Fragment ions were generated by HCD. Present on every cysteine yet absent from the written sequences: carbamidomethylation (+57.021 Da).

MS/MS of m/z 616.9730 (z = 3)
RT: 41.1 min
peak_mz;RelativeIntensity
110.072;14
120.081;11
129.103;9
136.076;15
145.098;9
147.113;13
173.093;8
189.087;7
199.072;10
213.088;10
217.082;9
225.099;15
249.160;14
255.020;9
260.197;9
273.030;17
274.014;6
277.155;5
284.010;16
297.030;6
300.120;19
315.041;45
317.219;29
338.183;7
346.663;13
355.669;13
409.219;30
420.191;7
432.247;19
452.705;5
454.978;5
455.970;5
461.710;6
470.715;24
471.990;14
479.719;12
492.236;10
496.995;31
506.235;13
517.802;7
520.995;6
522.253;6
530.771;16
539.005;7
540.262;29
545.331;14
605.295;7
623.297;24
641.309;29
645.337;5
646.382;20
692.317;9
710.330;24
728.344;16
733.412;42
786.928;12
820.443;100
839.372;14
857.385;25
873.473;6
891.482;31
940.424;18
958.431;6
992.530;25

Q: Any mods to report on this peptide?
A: No, none to report.

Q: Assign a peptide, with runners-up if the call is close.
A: {"HSIAMTSETASSTIDGLK": "near certain"}

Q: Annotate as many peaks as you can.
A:
immonium H	110.07
y(1)-18	129.10
int(TA-28)	145.10
y(1)	147.11
int(TA)	173.09
int(TS)	189.09
int(SE-18)	199.07
int(SE)	217.08
b(2)	225.10
y(2)	260.20
y(3)	317.22
b(3)	338.18
b(7)-18^2	355.67
b(4)	409.22
b(8)-18^2	420.19
y(4)	432.25
b(9)-18^2	470.72
b(9)^2	479.72
b(10)-18^2	506.24
b(5)-18	522.25
b(5)	540.26
y(5)	545.33
b(6)-18	623.30
b(6)	641.31
y(6)	646.38
b(7)-18	710.33
b(7)	728.34
y(7)	733.41
y(8)	820.44
b(8)-18	839.37
b(8)	857.39
y(9)-18	873.47
y(9)	891.48
b(9)-18	940.42
b(9)	958.43
y(10)	992.53

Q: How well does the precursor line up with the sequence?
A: The m/z calculates to 616.9718, so the error is +2.0 ppm.

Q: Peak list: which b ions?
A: b2, b3, b4, b5, b6, b7, b8 and b9.